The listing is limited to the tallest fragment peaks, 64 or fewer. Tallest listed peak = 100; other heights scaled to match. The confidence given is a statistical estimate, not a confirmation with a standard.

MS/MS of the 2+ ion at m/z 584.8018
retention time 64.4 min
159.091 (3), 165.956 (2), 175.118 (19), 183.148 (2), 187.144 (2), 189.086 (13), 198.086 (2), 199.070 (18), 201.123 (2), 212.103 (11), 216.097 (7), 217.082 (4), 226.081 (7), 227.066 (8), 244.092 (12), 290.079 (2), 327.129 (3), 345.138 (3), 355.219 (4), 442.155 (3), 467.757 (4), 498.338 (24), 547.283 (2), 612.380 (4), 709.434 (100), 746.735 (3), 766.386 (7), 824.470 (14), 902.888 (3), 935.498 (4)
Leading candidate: DTQDPNPLIR (almost certain)
Mods: none
Calculated monoisotopic mass: 1167.5884 Da
Mass error: +0.6 ppm
Backbone bonds with an ion: 6 of 9
Interpreted peaks: y1 175.118, a2 189.086, b2-H2O 199.070, int. PN 212.103, int. QD-CO 216.097, b2 217.082, int. QD 244.092, b3-H2O 327.129, b3 345.138, y6²⁺ 355.219, b4-H2O 442.155, y8-H2O²⁺ 467.757, y4 498.338, y5 612.380, y6 709.434, y7 824.470, y8-NH3 935.498

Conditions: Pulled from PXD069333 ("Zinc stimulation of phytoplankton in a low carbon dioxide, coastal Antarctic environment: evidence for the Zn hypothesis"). Shipboard incubation experiments with natural coastal Antarctic phytoplankton communities tested whether zinc, iron and vitamin B12 limit growth. Seawater was amended with iron, zinc, B12, combinations, or the iron chelator desferrioxamine B, and the biomass was analysed by metaproteomics to detect zinc and iron stress proteins. Sample details: organism: marine phytoplankton community (marine metagenome); material: seawater particulate biomass on GFF filter; setting: coastal Antarctic surface ocean, shipboard incubation. Proteins were proteolysed with trypsin. The mass spectrometer used for acquisition was Orbitrap Fusion.